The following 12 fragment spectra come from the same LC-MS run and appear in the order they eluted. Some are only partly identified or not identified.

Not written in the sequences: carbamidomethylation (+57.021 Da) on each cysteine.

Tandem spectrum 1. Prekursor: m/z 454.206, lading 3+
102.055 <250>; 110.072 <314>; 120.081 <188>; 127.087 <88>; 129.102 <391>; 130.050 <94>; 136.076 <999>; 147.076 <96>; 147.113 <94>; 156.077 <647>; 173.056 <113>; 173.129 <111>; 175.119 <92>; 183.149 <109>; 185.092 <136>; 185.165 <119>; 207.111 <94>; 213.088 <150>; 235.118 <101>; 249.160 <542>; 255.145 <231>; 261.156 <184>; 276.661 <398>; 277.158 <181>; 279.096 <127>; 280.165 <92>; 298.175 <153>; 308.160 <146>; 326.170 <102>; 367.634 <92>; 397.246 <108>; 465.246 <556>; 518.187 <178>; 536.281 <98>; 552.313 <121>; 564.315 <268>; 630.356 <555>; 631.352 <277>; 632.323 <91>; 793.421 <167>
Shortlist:
1. QEYDESGPSIVH (70%)
2. another sequence or form (30%)
Peak labels:
102.055 <250> E immonium; 110.072 <314> H immonium; 120.081 <188> ?; 127.087 <88> ?; 129.102 <391> ?; 130.050 <94> ?; 136.076 <999> Y immonium; 147.076 <96> ?; 147.113 <94> ?; 156.077 <647> y(1); 173.056 <113> ?; 173.129 <111> ?; 175.119 <92> ?; 183.149 <109> ?; 185.092 <136> ?; 185.165 <119> ?; 207.111 <94> ?; 213.088 <150> ?; 235.118 <101> ?; 249.160 <542> ?; 255.145 <231> y(2); 261.156 <184> ?; 276.661 <398> y(5)^2; 277.158 <181> ?; 279.096 <127> ?; 280.165 <92> internal PSI-18; 298.175 <153> internal PSI; 308.160 <146> ?; 326.170 <102> ?; 367.634 <92> ?; 397.246 <108> internal PSIV; 465.246 <556> ?; 518.187 <178> b(4)-18; 536.281 <98> ?; 552.313 <121> y(5); 564.315 <268> ?; 630.356 <555> ?; 631.352 <277> ?; 632.323 <91> ?; 793.421 <167> ?

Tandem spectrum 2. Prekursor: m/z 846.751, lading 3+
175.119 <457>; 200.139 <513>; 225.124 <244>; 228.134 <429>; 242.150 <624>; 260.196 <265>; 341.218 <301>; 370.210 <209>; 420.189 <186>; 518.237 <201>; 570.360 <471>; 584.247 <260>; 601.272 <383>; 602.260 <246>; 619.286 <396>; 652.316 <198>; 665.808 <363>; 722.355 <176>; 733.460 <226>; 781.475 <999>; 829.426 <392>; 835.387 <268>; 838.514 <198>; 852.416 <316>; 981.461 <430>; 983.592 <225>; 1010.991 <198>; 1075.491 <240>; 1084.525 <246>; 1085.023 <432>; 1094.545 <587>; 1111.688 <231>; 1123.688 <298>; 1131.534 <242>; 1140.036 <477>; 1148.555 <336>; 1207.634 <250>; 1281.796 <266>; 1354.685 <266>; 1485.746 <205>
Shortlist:
1. LQQFFNHHMFILEQEEYKR isolated at M+1 (99%)
Mods: none
Monoisotopic mass: 2536.2321 Da
Backbone bonds with an ion: 10 of 18
Peak labels:
175.119 <457> y(1); 200.139 <513> ?; 225.124 <244> b(2)-17; 228.134 <429> ?; 242.150 <624> b(2); 260.196 <265> ?; 341.218 <301> ?; 370.210 <209> b(3); 420.189 <186> ?; 518.237 <201> b(8)-17^2; 570.360 <471> ?; 584.247 <260> ?; 601.272 <383> ?; 602.260 <246> ?; 619.286 <396> ?; 652.316 <198> ?; 665.808 <363> b(10)^2; 722.355 <176> b(11)^2; 733.460 <226> ?; 781.475 <999> ?; 829.426 <392> ?; 835.387 <268> y(6)-17; 838.514 <198> ?; 852.416 <316> y(6); 981.461 <430> y(7); 983.592 <225> ?; 1010.991 <198> y(15)^2; 1075.491 <240> ?; 1084.525 <246> y(16)^2; 1085.023 <432> y(16)^2 M+1; 1094.545 <587> y(8); 1111.688 <231> ?; 1123.688 <298> ?; 1131.534 <242> ?; 1140.036 <477> y(17)-17^2; 1148.555 <336> y(17)^2; 1207.634 <250> y(9); 1281.796 <266> ?; 1354.685 <266> y(10); 1485.746 <205> y(11)

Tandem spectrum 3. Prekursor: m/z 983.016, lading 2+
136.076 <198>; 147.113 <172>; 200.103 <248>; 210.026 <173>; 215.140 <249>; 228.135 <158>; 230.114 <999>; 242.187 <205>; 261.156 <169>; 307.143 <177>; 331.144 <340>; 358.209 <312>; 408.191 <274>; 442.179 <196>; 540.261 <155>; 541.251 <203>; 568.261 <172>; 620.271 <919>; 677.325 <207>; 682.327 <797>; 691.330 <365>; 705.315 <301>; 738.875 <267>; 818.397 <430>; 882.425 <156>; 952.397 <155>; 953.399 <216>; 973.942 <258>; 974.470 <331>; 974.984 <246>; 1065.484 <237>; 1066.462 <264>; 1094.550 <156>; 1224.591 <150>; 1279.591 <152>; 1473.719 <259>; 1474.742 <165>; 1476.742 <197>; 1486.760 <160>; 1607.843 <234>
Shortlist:
1. ALMDHHIYLEGTLLKPN (90%)
Mods: none
Monoisotopic mass: 1964.0190 Da
Backbone bonds with an ion: 7 of 16
Peak labels:
136.076 <198> Y immonium; 147.113 <172> ?; 200.103 <248> ?; 210.026 <173> ?; 215.140 <249> internal TL; 228.135 <158> ?; 230.114 <999> y(2); 242.187 <205> internal LK; 261.156 <169> ?; 307.143 <177> ?; 331.144 <340> ?; 358.209 <312> y(3); 408.191 <274> ?; 442.179 <196> ?; 540.261 <155> a(5); 541.251 <203> ?; 568.261 <172> b(5); 620.271 <919> ?; 677.325 <207> ?; 682.327 <797> b(12)-18^2; 691.330 <365> b(12)^2; 705.315 <301> b(6); 738.875 <267> b(13)-18^2; 818.397 <430> b(7); 882.425 <156> ?; 952.397 <155> ?; 953.399 <216> ?; 973.942 <258> ?; 974.470 <331> ?; 974.984 <246> ?; 1065.484 <237> ?; 1066.462 <264> ?; 1094.550 <156> b(9); 1224.591 <150> ?; 1279.591 <152> ?; 1473.719 <259> ?; 1474.742 <165> ?; 1476.742 <197> b(13)-18; 1486.760 <160> ?; 1607.843 <234> b(14)

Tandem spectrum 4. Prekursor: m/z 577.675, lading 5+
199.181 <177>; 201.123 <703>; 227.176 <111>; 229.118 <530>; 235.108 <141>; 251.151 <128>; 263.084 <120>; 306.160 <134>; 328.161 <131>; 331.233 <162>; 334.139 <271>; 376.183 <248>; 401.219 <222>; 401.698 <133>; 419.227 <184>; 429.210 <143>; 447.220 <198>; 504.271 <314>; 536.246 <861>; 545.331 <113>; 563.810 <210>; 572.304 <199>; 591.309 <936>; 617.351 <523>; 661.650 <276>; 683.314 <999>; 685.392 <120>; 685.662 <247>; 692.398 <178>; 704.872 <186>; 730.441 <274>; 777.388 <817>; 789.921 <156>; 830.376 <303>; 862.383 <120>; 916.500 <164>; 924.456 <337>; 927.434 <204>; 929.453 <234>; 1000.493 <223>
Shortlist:
1. TRYDFFADCEGLHGASLNHFVDALK isolated at M+1 (90%)
Mods: only the fixed ones
Monoisotopic mass: 2882.3446 Da
Backbone bonds with an ion: 10 of 24
Peak labels:
199.181 <177> ?; 201.123 <703> ?; 227.176 <111> ?; 229.118 <530> ?; 235.108 <141> ?; 251.151 <128> ?; 263.084 <120> ?; 306.160 <134> ?; 328.161 <131> ?; 331.233 <162> y(3); 334.139 <271> internal FAD; 376.183 <248> ?; 401.219 <222> ?; 401.698 <133> ?; 419.227 <184> ?; 429.210 <143> ?; 447.220 <198> ?; 504.271 <314> ?; 536.246 <861> b(4); 545.331 <113> y(5); 563.810 <210> ?; 572.304 <199> y(10)^2; 591.309 <936> ?; 617.351 <523> ?; 661.650 <276> y(18)^3; 683.314 <999> b(5); 685.392 <120> ?; 685.662 <247> ?; 692.398 <178> y(6); 704.872 <186> y(13)^2; 730.441 <274> ?; 777.388 <817> ?; 789.921 <156> y(15)^2; 830.376 <303> b(6); 862.383 <120> ?; 916.500 <164> ?; 924.456 <337> ?; 927.434 <204> ?; 929.453 <234> ?; 1000.493 <223> ?

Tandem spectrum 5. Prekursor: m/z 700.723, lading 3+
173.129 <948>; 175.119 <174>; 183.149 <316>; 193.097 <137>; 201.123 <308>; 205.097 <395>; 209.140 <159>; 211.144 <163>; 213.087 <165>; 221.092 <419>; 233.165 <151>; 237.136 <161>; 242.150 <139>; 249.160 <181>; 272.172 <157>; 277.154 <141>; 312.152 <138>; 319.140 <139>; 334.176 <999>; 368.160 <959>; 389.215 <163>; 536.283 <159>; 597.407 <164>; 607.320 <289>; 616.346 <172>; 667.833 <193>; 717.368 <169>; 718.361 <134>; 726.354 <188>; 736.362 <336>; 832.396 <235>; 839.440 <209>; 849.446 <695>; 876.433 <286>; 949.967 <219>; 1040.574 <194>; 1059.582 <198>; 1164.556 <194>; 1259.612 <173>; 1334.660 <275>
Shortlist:
1. VKEQLLQSNPILEAFGNAK isolated at M+1 (90%)
Mods: none
Monoisotopic mass: 2098.1423 Da
Backbone bonds with an ion: 6 of 18
Peak labels:
173.129 <948> ?; 175.119 <174> ?; 183.149 <316> ?; 193.097 <137> ?; 201.123 <308> y(2)-17; 205.097 <395> ?; 209.140 <159> ?; 211.144 <163> b(2)-17; 213.087 <165> ?; 221.092 <419> ?; 233.165 <151> ?; 237.136 <161> ?; 242.150 <139> ?; 249.160 <181> ?; 272.172 <157> ?; 277.154 <141> ?; 312.152 <138> ?; 319.140 <139> internal FGN; 334.176 <999> ?; 368.160 <959> ?; 389.215 <163> y(4); 536.283 <159> y(5); 597.407 <164> ?; 607.320 <289> y(6); 616.346 <172> ?; 667.833 <193> ?; 717.368 <169> ?; 718.361 <134> ?; 726.354 <188> ?; 736.362 <336> y(7); 832.396 <235> ?; 839.440 <209> ?; 849.446 <695> y(8); 876.433 <286> ?; 949.967 <219> ?; 1040.574 <194> b(9); 1059.582 <198> y(10); 1164.556 <194> ?; 1259.612 <173> ?; 1334.660 <275> ?

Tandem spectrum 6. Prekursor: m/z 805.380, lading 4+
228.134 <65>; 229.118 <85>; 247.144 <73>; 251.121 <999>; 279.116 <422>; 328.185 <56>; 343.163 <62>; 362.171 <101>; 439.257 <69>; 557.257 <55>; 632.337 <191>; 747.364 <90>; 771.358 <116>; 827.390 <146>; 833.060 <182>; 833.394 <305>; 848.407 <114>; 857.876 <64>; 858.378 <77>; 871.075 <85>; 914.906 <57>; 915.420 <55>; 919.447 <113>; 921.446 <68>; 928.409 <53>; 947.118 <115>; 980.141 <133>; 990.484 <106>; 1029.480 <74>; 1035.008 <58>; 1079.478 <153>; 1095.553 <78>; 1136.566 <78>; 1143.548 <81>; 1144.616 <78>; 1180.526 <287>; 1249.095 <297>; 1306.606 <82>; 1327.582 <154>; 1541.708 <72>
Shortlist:
1. MFVDLNPDTDKIIYSHFTCATDTENIR isolated at M+2 (65%)
2. MFVDLN[Deamidated]PDTDKIIYSHFTCATDTENIR isolated at M+1 (35%)
The 1 Da shift has two readings: isotope or deamidation.
Peak labels for the leading candidate:
228.134 <65> internal LN; 229.118 <85> internal DL; 247.144 <73> internal FV; 251.121 <999> a(2); 279.116 <422> b(2); 328.185 <56> internal VDL; 343.163 <62> internal DLN; 362.171 <101> internal FVD; 439.257 <69> ?; 557.257 <55> internal PDTDK; 632.337 <191> y(5); 747.364 <90> y(6); 771.358 <116> ?; 827.390 <146> ?; 833.060 <182> y(21)^3; 833.394 <305> y(21)^3 M+1; 848.407 <114> y(7); 857.876 <64> y(14)^2; 858.378 <77> y(14)^2 M+1; 871.075 <85> y(22)^3; 914.906 <57> ?; 915.420 <55> ?; 919.447 <113> y(8); 921.446 <68> ?; 928.409 <53> ?; 947.118 <115> y(24)^3; 980.141 <133> y(25)^3; 990.484 <106> ?; 1029.480 <74> ?; 1035.008 <58> y(17)^2; 1079.478 <153> y(9); 1095.553 <78> ?; 1136.566 <78> ?; 1143.548 <81> ?; 1144.616 <78> ?; 1180.526 <287> y(10); 1249.095 <297> y(21)^2; 1306.606 <82> ?; 1327.582 <154> y(11); 1541.708 <72> ?

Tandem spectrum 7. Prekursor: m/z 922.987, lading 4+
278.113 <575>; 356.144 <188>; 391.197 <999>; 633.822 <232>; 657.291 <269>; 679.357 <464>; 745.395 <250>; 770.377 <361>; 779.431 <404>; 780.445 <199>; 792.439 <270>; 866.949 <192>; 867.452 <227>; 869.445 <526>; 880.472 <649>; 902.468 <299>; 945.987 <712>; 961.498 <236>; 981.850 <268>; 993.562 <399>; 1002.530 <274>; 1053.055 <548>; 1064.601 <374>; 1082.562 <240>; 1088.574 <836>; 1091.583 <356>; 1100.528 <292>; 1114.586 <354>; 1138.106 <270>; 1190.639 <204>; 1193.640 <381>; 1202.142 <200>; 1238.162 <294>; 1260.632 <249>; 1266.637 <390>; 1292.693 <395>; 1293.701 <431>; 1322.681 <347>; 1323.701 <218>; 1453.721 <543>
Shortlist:
1. MSKPVTTPEEIAQVATISANGDKNIGELISSAMKR isolated at M+2 (90%)
Mods: none
Monoisotopic mass: 3685.9019 Da
Backbone bonds with an ion: 13 of 34
Peak labels:
278.113 <575> ?; 356.144 <188> internal PEE; 391.197 <999> ?; 633.822 <232> b(12)-18^2; 657.291 <269> ?; 679.357 <464> y(6); 745.395 <250> b(7); 770.377 <361> ?; 779.431 <404> ?; 780.445 <199> ?; 792.439 <270> y(7); 866.949 <192> y(16)^2; 867.452 <227> y(16)^2 M+1; 869.445 <526> ?; 880.472 <649> ?; 902.468 <299> y(17)^2; 945.987 <712> y(18)^2; 961.498 <236> ?; 981.850 <268> ?; 993.562 <399> ?; 1002.530 <274> y(19)^2; 1053.055 <548> y(20)^2; 1064.601 <374> ?; 1082.562 <240> ?; 1088.574 <836> y(21)^2; 1091.583 <356> y(10); 1100.528 <292> b(10); 1114.586 <354> ?; 1138.106 <270> y(22)^2; 1190.639 <204> ?; 1193.640 <381> ?; 1202.142 <200> y(23)^2; 1238.162 <294> ?; 1260.632 <249> ?; 1266.637 <390> b(12)-18; 1292.693 <395> ?; 1293.701 <431> ?; 1322.681 <347> ?; 1323.701 <218> ?; 1453.721 <543> ?

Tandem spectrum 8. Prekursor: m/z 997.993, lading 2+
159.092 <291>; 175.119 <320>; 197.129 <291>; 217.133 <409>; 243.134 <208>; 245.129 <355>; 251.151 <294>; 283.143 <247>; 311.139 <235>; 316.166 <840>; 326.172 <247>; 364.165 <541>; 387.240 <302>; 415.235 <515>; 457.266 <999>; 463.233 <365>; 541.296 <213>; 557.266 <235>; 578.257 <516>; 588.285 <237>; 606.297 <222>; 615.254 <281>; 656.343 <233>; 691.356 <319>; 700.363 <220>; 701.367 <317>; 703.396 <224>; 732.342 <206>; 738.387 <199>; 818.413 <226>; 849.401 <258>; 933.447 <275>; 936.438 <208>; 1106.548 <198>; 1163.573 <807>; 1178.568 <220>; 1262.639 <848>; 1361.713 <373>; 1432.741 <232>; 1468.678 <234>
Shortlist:
1. EGMPFAVVGSNTLIDVCGK isolated at M+1 (99%)
Mods: only the fixed ones
Monoisotopic mass: 1992.9649 Da
Backbone bonds with an ion: 8 of 18
Peak labels:
159.092 <291> ?; 175.119 <320> ?; 197.129 <291> ?; 217.133 <409> ?; 243.134 <208> ?; 245.129 <355> ?; 251.151 <294> ?; 283.143 <247> ?; 311.139 <235> ?; 316.166 <840> internal PFA; 326.172 <247> ?; 364.165 <541> y(3); 387.240 <302> ?; 415.235 <515> internal PFAV; 457.266 <999> ?; 463.233 <365> y(4); 541.296 <213> ?; 557.266 <235> ?; 578.257 <516> y(5); 588.285 <237> ?; 606.297 <222> ?; 615.254 <281> b(6)-18; 656.343 <233> ?; 691.356 <319> ?; 700.363 <220> ?; 701.367 <317> ?; 703.396 <224> ?; 732.342 <206> b(7); 738.387 <199> ?; 818.413 <226> ?; 849.401 <258> ?; 933.447 <275> ?; 936.438 <208> ?; 1106.548 <198> y(10); 1163.573 <807> y(11); 1178.568 <220> ?; 1262.639 <848> y(12); 1361.713 <373> y(13); 1432.741 <232> y(14); 1468.678 <234> ?

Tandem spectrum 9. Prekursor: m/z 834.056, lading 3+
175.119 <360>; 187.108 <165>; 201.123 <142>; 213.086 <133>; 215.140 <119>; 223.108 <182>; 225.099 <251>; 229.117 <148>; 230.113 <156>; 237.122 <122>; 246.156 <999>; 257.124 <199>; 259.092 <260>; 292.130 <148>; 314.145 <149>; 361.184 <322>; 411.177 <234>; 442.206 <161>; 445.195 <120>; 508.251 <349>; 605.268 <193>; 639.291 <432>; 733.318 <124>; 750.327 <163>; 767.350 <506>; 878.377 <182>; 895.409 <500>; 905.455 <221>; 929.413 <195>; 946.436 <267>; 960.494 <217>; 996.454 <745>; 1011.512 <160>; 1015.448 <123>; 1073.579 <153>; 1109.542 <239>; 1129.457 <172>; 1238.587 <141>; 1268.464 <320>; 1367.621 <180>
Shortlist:
1. ANQQYQNVSVEELTQQMFDAR isolated at M+1 (99%)
Mods: none
Monoisotopic mass: 2498.1496 Da
Backbone bonds with an ion: 15 of 20
Peak labels:
175.119 <360> y(1); 187.108 <165> internal VS; 201.123 <142> internal VE-28; 213.086 <133> ?; 215.140 <119> internal LT; 223.108 <182> ?; 225.099 <251> ?; 229.117 <148> internal VE; 230.113 <156> internal TQ; 237.122 <122> ?; 246.156 <999> y(2); 257.124 <199> internal QQ; 259.092 <260> internal EE; 292.130 <148> internal QY; 314.145 <149> b(3); 361.184 <322> y(3); 411.177 <234> ?; 442.206 <161> b(4); 445.195 <120> internal SVEE; 508.251 <349> y(4); 605.268 <193> b(5); 639.291 <432> y(5); 733.318 <124> ?; 750.327 <163> y(6)-17; 767.350 <506> y(6); 878.377 <182> y(7)-17; 895.409 <500> y(7); 905.455 <221> ?; 929.413 <195> b(8)-17; 946.436 <267> b(8); 960.494 <217> ?; 996.454 <745> y(8); 1011.512 <160> ?; 1015.448 <123> b(9)-18; 1073.579 <153> ?; 1109.542 <239> y(9); 1129.457 <172> ?; 1238.587 <141> y(10); 1268.464 <320> ?; 1367.621 <180> y(11)

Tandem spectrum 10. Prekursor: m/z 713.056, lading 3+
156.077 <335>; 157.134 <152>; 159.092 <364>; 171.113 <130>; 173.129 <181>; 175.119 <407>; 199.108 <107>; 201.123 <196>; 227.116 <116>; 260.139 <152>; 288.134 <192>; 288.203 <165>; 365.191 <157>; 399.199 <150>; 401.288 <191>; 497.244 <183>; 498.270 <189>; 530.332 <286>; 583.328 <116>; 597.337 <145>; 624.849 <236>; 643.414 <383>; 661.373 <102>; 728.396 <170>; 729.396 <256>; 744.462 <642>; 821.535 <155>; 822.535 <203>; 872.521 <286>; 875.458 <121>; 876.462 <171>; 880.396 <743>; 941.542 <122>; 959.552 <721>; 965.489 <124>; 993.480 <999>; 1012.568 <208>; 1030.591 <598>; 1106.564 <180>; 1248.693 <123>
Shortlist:
1. LNHPESMALIASQTLELIR isolated at M+1 (99%)
Mods: none
Monoisotopic mass: 2135.1409 Da
Backbone bonds with an ion: 12 of 18
Peak labels:
156.077 <335> ?; 157.134 <152> ?; 159.092 <364> ?; 171.113 <130> ?; 173.129 <181> ?; 175.119 <407> y(1); 199.108 <107> ?; 201.123 <196> ?; 227.116 <116> ?; 260.139 <152> ?; 288.134 <192> ?; 288.203 <165> y(2); 365.191 <157> b(3); 399.199 <150> ?; 401.288 <191> y(3); 497.244 <183> b(9)^2; 498.270 <189> ?; 530.332 <286> y(4); 583.328 <116> ?; 597.337 <145> ?; 624.849 <236> ?; 643.414 <383> y(5); 661.373 <102> ?; 728.396 <170> ?; 729.396 <256> ?; 744.462 <642> y(6); 821.535 <155> ?; 822.535 <203> ?; 872.521 <286> y(7); 875.458 <121> ?; 876.462 <171> ?; 880.396 <743> b(8); 941.542 <122> y(8)-18; 959.552 <721> y(8); 965.489 <124> a(9); 993.480 <999> b(9); 1012.568 <208> y(9)-18; 1030.591 <598> y(9); 1106.564 <180> b(10); 1248.693 <123> ?

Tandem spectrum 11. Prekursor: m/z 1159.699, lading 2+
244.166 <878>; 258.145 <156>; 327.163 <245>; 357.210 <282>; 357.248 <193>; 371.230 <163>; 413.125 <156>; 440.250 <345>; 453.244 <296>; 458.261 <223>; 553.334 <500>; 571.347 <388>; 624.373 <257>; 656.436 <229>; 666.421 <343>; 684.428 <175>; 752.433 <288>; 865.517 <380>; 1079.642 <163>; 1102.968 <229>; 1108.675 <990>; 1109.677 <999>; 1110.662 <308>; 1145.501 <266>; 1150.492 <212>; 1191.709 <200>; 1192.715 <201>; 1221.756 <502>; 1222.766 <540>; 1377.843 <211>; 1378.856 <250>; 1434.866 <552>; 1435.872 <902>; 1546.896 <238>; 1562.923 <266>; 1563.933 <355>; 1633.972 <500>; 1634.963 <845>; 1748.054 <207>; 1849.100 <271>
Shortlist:
1. LLSGVTIAQGGVLPNIQSVLLPK isolated at M+1 (99%)
Mods: none
Monoisotopic mass: 2316.3781 Da
Backbone bonds with an ion: 11 of 22
Peak labels:
244.166 <878> y(2); 258.145 <156> internal LSG; 327.163 <245> ?; 357.210 <282> ?; 357.248 <193> y(3); 371.230 <163> b(4); 413.125 <156> ?; 440.250 <345> ?; 453.244 <296> internal PNIQ; 458.261 <223> ?; 553.334 <500> b(6)-18; 571.347 <388> b(6); 624.373 <257> ?; 656.436 <229> y(6); 666.421 <343> b(7)-18; 684.428 <175> b(7); 752.433 <288> ?; 865.517 <380> b(9)-18; 1079.642 <163> ?; 1102.968 <229> ?; 1108.675 <990> y(10); 1109.677 <999> y(10) M+1; 1110.662 <308> ?; 1145.501 <266> ?; 1150.492 <212> ?; 1191.709 <200> b(13)-18; 1192.715 <201> b(13)-18 M+1; 1221.756 <502> y(11); 1222.766 <540> y(11) M+1; 1377.843 <211> y(13); 1378.856 <250> y(13) M+1; 1434.866 <552> y(14); 1435.872 <902> y(14) M+1; 1546.896 <238> ?; 1562.923 <266> y(15); 1563.933 <355> y(15) M+1; 1633.972 <500> y(16); 1634.963 <845> y(16) M+1; 1748.054 <207> ?; 1849.100 <271> ?

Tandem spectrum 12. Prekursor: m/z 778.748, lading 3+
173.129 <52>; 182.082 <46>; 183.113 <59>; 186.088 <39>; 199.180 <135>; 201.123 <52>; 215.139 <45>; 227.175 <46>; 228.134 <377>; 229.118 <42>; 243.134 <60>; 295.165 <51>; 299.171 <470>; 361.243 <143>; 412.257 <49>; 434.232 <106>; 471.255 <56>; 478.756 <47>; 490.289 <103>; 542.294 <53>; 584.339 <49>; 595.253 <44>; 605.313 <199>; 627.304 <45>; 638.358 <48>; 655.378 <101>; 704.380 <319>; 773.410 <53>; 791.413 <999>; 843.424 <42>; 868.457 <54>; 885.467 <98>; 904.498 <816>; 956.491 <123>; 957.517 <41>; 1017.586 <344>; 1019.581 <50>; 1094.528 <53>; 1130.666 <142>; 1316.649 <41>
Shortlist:
1. INAITAATEASCLILSVDETIK isolated at M+1 (99%)
Mods: only the fixed ones
Monoisotopic mass: 2332.2196 Da
Backbone bonds with an ion: 14 of 21
Peak labels:
173.129 <52> internal LS-28; 182.082 <46> ?; 183.113 <59> internal LS-18; 186.088 <39> internal NA; 199.180 <135> internal LI-28; 201.123 <52> internal LS; 215.139 <45> internal IT; 227.175 <46> internal LI; 228.134 <377> b(2); 229.118 <42> ?; 243.134 <60> ?; 295.165 <51> ?; 299.171 <470> b(3); 361.243 <143> y(3); 412.257 <49> b(4); 434.232 <106> ?; 471.255 <56> ?; 478.756 <47> ?; 490.289 <103> y(4); 542.294 <53> ?; 584.339 <49> b(6); 595.253 <44> ?; 605.313 <199> y(5); 627.304 <45> ?; 638.358 <48> ?; 655.378 <101> b(7); 704.380 <319> y(6); 773.410 <53> y(7)-18; 791.413 <999> y(7); 843.424 <42> ?; 868.457 <54> ?; 885.467 <98> b(9); 904.498 <816> y(8); 956.491 <123> ?; 957.517 <41> ?; 1017.586 <344> y(9); 1019.581 <50> ?; 1094.528 <53> ?; 1130.666 <142> y(10); 1316.649 <41> b(13)

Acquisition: The sample originates from Nematostella vectensis. The sample was digested using trypsin. MS instrument: Q Exactive | fragmentation: HCD.